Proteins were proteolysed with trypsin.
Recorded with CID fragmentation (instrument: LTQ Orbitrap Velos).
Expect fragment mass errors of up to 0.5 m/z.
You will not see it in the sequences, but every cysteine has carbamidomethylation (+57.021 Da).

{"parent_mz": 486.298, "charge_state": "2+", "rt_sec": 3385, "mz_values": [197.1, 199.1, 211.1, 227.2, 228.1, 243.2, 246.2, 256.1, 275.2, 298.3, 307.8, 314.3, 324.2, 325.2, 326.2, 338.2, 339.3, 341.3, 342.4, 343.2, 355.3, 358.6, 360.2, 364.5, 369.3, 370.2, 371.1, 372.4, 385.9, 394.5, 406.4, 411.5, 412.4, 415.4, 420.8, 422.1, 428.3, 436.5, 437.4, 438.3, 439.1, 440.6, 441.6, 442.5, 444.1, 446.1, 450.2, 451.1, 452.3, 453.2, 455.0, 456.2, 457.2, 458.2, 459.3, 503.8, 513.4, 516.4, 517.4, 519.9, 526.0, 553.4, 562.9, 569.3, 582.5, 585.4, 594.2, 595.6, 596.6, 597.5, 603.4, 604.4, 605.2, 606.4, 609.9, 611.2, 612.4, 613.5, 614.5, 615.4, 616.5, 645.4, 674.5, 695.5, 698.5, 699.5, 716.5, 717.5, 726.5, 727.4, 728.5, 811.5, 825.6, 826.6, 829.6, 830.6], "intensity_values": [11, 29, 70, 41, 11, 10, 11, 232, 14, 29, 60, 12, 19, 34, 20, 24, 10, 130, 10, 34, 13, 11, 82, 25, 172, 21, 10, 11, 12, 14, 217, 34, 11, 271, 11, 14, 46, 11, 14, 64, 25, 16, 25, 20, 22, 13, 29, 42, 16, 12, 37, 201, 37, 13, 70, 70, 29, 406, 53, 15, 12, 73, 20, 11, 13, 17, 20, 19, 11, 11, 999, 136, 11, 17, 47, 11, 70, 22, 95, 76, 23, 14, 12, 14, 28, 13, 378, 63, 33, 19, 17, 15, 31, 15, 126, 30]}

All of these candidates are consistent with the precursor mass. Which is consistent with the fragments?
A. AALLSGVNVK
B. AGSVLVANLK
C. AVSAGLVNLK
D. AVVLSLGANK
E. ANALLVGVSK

A, AALLSGVNVK.

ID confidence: 99%
Explained peaks:
b(3)	256.1
a(4)	341.3
y(3)-NH3	343.2
y(3)	360.2
b(4)	369.3
b(4) 13C	370.2
y(8)-H2O^2	406.4
y(8)^2	415.4
a(5)	428.3
b(5)-H2O	438.3
b(5)-H2O 13C	439.1
b(5)	456.2
b(5) 13C	457.2
y(4)	459.3
b(6)	513.4
y(5)	516.4
y(5) 13C	517.4
y(6)	603.4
y(6) 13C	604.4
b(7)	612.4
b(7) 13C	613.5
y(7)	716.5
y(7) 13C	717.5
b(8)	726.5
b(8) 13C	727.4
b(9)	825.6
b(9) 13C	826.6
y(8)	829.6
y(8) 13C	830.6